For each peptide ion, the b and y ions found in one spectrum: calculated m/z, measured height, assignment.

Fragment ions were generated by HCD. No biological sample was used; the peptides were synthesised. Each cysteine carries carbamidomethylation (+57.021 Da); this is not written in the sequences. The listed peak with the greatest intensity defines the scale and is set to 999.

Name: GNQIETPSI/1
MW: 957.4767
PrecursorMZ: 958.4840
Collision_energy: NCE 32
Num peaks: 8
172.072 170 b2
219.134 140 y2
300.130 999 b3
316.187 669 y3
413.214 180 b4
417.234 320 y4
542.257 40 b5
643.305 90 b6

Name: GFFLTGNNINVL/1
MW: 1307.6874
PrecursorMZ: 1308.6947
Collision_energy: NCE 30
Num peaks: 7
205.097 190 b2
352.166 999 b3
465.250 200 b4
566.297 250 b5
737.362 170 b7
851.405 210 b8
964.489 310 b9

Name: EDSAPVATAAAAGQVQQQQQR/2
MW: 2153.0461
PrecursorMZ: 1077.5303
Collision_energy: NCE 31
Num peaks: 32
175.119 150 y1
245.077 50 b2
303.178 140 y2
332.109 100 b3
403.146 100 b4
431.236 220 y3
500.199 80 b5
559.295 230 y4
599.267 80 b6
670.304 120 b7
687.353 280 y5
742.882 10 y14++
771.352 60 b8
778.400 10 y15++
815.412 470 y6
842.389 50 b9
876.461 90 y17++
913.426 50 b10
914.480 320 y7
984.463 50 b11
1042.539 170 y8
1055.500 30 b12
1099.560 999 y9
1170.597 889 y10
1241.635 729 y11
1312.672 669 y12
1383.709 490 y13
1467.707 30 b16
1484.756 470 y14
1555.794 370 y15
1654.862 50 y16
1751.915 110 y17

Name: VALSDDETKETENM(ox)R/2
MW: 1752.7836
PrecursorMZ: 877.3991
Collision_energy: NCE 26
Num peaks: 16
171.113 400 b2
436.197 200 y3
565.240 400 y4
634.775 300 y10++
666.288 599 y5
735.804 999 y12++
792.346 899 y13++
795.330 699 y6
827.865 599 y14++
831.373 200 b8
923.425 400 y7
1024.473 400 y8
1088.511 400 b10
1153.515 200 y9
1383.569 300 y11
1470.601 500 y12

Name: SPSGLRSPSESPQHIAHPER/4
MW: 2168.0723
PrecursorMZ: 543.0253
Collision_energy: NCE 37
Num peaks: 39
175.119 250 y1
185.092 410 b2
201.111 40 y3++
269.640 50 y4++
272.124 40 b3
299.669 30 b6++
305.159 30 y5++
329.146 20 b4
361.701 40 y6++
362.193 60 y9+++
391.204 20 y10+++
391.711 30 b8++
401.214 519 y3
430.230 260 y7++
494.260 20 y8++
499.749 130 b10++
538.273 330 y4
542.786 250 y9++
586.302 130 y10++
598.331 50 b6
609.310 999 y5
614.319 30 y16+++
633.326 280 y17+++
650.823 20 y11++
662.336 789 y18+++
665.661 70 b19+++
685.363 80 b7
694.339 50 y12++
694.687 80 y19+++
722.394 519 y6
742.866 70 y13++
816.410 50 b16++
859.453 300 y7
869.448 20 b9
987.512 60 y8
998.490 140 b10
1084.565 40 y9
1085.522 60 b11
1310.634 20 b13

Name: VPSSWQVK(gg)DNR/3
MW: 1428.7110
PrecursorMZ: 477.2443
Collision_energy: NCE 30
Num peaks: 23
175.119 130 y1
197.128 120 b2
284.160 20 b3
289.162 839 y2
323.667 130 y4++
371.193 40 b4
373.201 150 y5++
404.189 689 y3
437.230 40 y6++
530.270 160 y7++
557.272 70 b5
573.786 110 y8++
617.302 170 y9++
628.307 40 b10++
646.327 999 y4
665.829 699 y10++
685.330 240 b6
745.395 569 y5
784.399 30 b7
873.454 280 y6
1059.533 80 y7
1146.565 80 y8
1233.597 70 y9

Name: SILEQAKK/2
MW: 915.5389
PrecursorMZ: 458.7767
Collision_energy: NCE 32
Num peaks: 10
147.113 130 y1
201.123 350 b2
275.208 90 y2
314.207 30 b3
346.245 80 y3
358.719 160 y6++
415.261 40 y7++
474.303 120 y4
603.346 310 y5
716.430 999 y6

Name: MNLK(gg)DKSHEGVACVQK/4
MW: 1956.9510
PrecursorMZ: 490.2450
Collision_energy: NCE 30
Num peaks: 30
147.113 240 y1
246.091 220 b2
267.639 50 y4++
275.171 130 y2
303.157 50 y5++
359.175 40 b3
372.182 40 y10+++
374.240 160 y3
399.861 30 b9+++
418.868 40 b10+++
445.724 20 y8++
514.253 70 y9++
533.935 170 y13+++
534.270 470 y4
534.766 50 b8++
557.769 80 y10++
571.630 739 y14+++
604.622 150 b15+++
605.308 509 y5
609.644 999 y15+++
621.817 120 y11++
627.798 110 b10++
677.333 120 b11++
679.330 310 y12++
712.851 130 b12++
761.397 350 y7
792.867 60 b13++
800.399 340 y13++
856.941 40 y14++
890.440 140 y8

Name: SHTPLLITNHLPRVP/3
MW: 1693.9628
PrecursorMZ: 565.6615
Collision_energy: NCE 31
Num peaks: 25
116.071 90 y1
215.139 10 y2
225.098 999 b2
326.146 410 b3
359.722 100 y6++
371.240 30 y3
416.743 40 y7++
467.267 50 y8++
468.293 719 y4
523.809 40 y9++
536.283 30 b5
580.351 70 y10++
581.377 240 y5
636.893 50 y11++
649.367 60 b6
685.419 440 y12++
718.436 170 y6
735.943 250 y13++
762.451 30 b7
832.479 120 y7
933.526 190 y8
977.541 30 b9
1046.611 120 y9
1159.695 60 y10
1272.779 20 y11

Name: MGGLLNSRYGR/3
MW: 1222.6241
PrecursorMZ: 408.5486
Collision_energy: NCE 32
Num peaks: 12
175.119 80 y1
189.069 30 b2
232.140 20 y2
246.091 20 b3
319.672 10 y5++
376.694 30 y6++
395.204 40 y3
433.236 90 y7++
489.778 40 y8++
518.288 180 y9++
546.799 999 y10++
752.380 10 y6

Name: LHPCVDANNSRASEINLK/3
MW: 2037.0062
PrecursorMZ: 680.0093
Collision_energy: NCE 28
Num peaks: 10
147.113 20 y1
251.150 460 b2
260.197 10 y2
374.240 20 y3
487.324 10 y4
658.849 30 y12++
765.897 20 y14++
845.912 40 y15++
889.916 20 b16++
894.439 999 y16++

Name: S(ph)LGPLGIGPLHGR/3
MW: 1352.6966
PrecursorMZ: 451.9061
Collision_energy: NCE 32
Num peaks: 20
175.119 70 y1
185.103 150 y3++
232.140 190 y2
241.645 10 y4++
281.090 90 b2
290.172 160 y5++
318.682 460 y6++
338.111 40 b3
369.199 440 y3
375.224 100 y7++
403.735 390 y8++
460.277 300 y9++
482.283 180 y4
508.804 320 y10++
537.314 150 y11++
579.336 380 y5
636.358 999 y6
749.442 160 y7
806.463 769 y8
919.547 230 y9

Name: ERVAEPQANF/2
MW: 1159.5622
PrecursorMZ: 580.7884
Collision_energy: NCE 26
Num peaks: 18
166.086 120 y1
280.129 290 y2
286.151 20 b2
341.680 30 b6++
351.166 80 y3
385.219 20 b3
405.709 300 b7++
441.227 340 b8++
456.257 130 b4
479.225 10 y4
498.249 140 b9++
576.278 350 y5
585.299 999 b5
682.352 40 b6
705.320 20 y6
810.410 420 b7
881.448 559 b8
995.490 140 b9